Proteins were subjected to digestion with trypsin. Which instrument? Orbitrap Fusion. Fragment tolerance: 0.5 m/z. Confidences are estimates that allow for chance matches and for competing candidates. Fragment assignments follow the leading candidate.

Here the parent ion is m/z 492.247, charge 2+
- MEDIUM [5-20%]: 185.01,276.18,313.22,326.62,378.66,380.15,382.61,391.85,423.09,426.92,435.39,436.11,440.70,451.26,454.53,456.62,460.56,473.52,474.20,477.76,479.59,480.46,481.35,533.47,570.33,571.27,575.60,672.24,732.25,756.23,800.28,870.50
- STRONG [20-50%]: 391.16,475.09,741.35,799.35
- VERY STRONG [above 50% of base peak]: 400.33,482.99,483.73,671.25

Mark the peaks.
mz,ion
185.01,b2
276.18,y2
313.22,b3
391.16,y6-H2O++
400.33,y6++
423.09,y3
426.92,y7-H2O++
482.99,precursor-H2O++
570.33,y4
571.27,y4 iso1
671.25,y5
672.24,y5 iso1
799.35,y6
800.28,y6 iso1
870.50,y7

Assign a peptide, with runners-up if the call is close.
{"LAQTFM[+15.9949]EK": "99%"}

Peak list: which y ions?
y2, y3, y4, y5, y6 and y7.

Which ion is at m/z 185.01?
Assignment for m/z 185.01: b2, i.e. the first 2 residues (LA), charge 1+.